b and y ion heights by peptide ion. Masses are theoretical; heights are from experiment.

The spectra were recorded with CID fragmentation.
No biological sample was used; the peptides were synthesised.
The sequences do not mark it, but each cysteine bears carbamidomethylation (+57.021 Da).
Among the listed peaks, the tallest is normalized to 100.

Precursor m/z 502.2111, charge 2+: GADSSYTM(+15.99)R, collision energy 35
	x=586.265 y=100 y4
	x=438.182 y=87 y7(2+)
	x=673.297 y=82 y5
	x=423.202 y=67 y3
	x=760.329 y=63 y6
	x=418.157 y=34 b5
	x=875.356 y=33 y7
	x=331.125 y=33 b4
	x=244.093 y=29 b3
	x=581.220 y=20 b6
	x=322.154 y=14 y2
	x=175.119 y=7 y1
	x=682.268 y=7 b7
	x=829.303 y=6 b8
	x=380.668 y=5 y6(2+)
	x=473.700 y=4 y8(2+)
	x=337.152 y=2 y5(2+)
	x=293.636 y=1 y4(2+)

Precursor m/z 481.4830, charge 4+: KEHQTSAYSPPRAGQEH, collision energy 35
	x=473.225 y=100 b8(2+)
	x=606.791 y=33 y11(2+)
	x=650.307 y=30 y12(2+)
	x=489.741 y=29 y9(2+)
	x=571.273 y=19 y10(2+)
	x=356.175 y=10 b6(2+)
	x=312.659 y=9 b5(2+)
	x=391.693 y=8 b7(2+)
	x=700.831 y=7 y13(2+)
	x=395.204 y=7 b3
	x=461.565 y=6 b12(3+)
	x=516.741 y=5 b9(2+)
	x=381.184 y=4 y10(3+)
	x=504.251 y=4 b14(3+)
	x=156.077 y=4 y1
	x=470.199 y=4 y4
	x=377.181 y=4 b10(3+)
	x=589.952 y=4 b16(3+)
	x=598.943 y=4 y16(3+)
	x=891.443 y=3 y8
	x=510.243 y=3 y14(3+)
	x=262.135 y=3 b4(2+)
	x=397.699 y=3 y7(2+)
	x=523.262 y=2 b4
	x=782.379 y=2 b7
	x=794.390 y=2 y7
	x=297.819 y=2 y8(3+)
	x=541.237 y=2 y5
	x=433.874 y=2 y12(3+)
	x=819.903 y=1 b15(2+)
	x=326.830 y=1 y9(3+)
	x=624.310 y=1 b5
	x=691.844 y=1 b12(2+)
	x=207.093 y=1 y3(2+)
	x=565.267 y=1 b10(2+)
	x=711.342 y=1 b6
	x=978.475 y=1 y9
	x=258.145 y=1 b2
	x=198.106 y=1 b3(2+)
	x=467.557 y=1 y13(3+)
	x=409.532 y=1 b11(3+)
	x=404.863 y=1 y11(3+)
	x=755.873 y=1 b14(2+)
	x=285.119 y=1 y2
	x=546.938 y=1 b15(3+)
	x=945.442 y=1 b8
	x=485.244 y=1 b13(3+)
	x=1032.474 y=1 b9
	x=697.338 y=1 y6
	x=413.178 y=1 y3
	x=261.465 y=1 b7(3+)
	x=349.172 y=1 y6(2+)
	x=233.117 y=1 y6(3+)
	x=271.122 y=1 y5(2+)
	x=344.830 y=1 b9(3+)
	x=727.363 y=1 b13(2+)
	x=1141.538 y=1 y10
	x=833.390 y=1 y15(2+)
	x=884.424 y=1 b16(2+)
	x=143.063 y=1 y2(2+)
	x=1212.576 y=1 y11
	x=1299.608 y=1 y12
	x=1226.580 y=1 b11

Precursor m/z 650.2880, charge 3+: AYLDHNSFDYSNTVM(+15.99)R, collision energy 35
	x=613.759 y=100 b10(2+)
	x=532.228 y=73 b9(2+)
	x=723.345 y=67 y6
	x=636.313 y=65 y5
	x=764.821 y=64 b13(2+)
	x=887.872 y=49 b15(2+)
	x=522.270 y=47 y4
	x=714.297 y=47 b12(2+)
	x=714.321 y=47 b6
	x=857.878 y=44 y14(2+)
	x=421.223 y=43 y3
	x=1063.448 y=39 b9
	x=618.272 y=30 y10(2+)
	x=948.421 y=22 b8
	x=443.708 y=21 y7(2+)
	x=814.355 y=20 b14(2+)
	x=886.409 y=20 y7
	x=322.154 y=19 y2
	x=801.336 y=18 y13(2+)
	x=801.353 y=18 b7
	x=1226.511 y=14 b10
	x=1001.436 y=14 y8
	x=501.221 y=14 y8(2+)
	x=235.108 y=9 b2
	x=474.714 y=8 b8(2+)
	x=574.756 y=8 y9(2+)
	x=362.176 y=8 y6(2+)
	x=1313.543 y=6 b11
	x=743.823 y=4 y12(2+)
	x=657.275 y=4 b11(2+)
	x=261.639 y=2 y4(2+)
	x=463.219 y=2 b4
	x=318.660 y=1 y5(2+)
	x=300.642 y=1 b5(2+)
	x=348.192 y=1 b3
	x=211.115 y=1 y3(2+)
	x=1148.504 y=1 y9